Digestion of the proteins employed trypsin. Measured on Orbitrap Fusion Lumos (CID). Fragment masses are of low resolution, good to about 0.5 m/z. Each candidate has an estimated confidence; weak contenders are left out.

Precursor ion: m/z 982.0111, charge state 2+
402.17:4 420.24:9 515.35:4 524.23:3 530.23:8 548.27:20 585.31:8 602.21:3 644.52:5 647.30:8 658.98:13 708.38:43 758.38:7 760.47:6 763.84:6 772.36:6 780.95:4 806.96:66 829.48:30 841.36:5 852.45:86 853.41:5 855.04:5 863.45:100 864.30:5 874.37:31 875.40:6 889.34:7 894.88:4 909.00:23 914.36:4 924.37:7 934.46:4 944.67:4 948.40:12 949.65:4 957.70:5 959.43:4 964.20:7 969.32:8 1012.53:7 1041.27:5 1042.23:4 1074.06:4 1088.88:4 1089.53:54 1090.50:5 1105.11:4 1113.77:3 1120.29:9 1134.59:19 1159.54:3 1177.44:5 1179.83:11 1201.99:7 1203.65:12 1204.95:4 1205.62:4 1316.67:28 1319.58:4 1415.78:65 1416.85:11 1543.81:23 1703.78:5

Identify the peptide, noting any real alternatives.
(tmt)-GDLENAFLNLVQC(cam)IQ
Assignment confidence: firm
Also possible: none

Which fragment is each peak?
420.24 [y3 +C(cam)IQ], 548.27 [y4 +Q], 647.30 [y5 +V], 760.47 [y6 +L], 874.37 [y7 +N], 1134.59 [y9 +FL], 1205.62 [y10 +A], 1319.58 [y11 +N], 515.35 [b3 +(tmt)-GDL], 758.38 [b5 +EN], 829.48 [b6 +A], 1089.53 [b8 +FL], 1203.65 [b9 +N], 1316.67 [b10 +L], 1415.78 [b11 +V], 1543.81 [b12 +Q], 1703.78 [b13 +C(cam)], 530.23 [y4-H2O], 959.43 [b7-NH3], 948.40 [a7], 875.40 [y7 M+1], 1090.50 [b8 M+1], 1416.85 [b11 M+1]

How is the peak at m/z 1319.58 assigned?
Peak at m/z 1319.58, assigned y11: the last 11 residues (NAFLNLVQCIQ), charge 1+.

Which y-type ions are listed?
y3, y4, y5, y6, y7, y9, y10 and y11.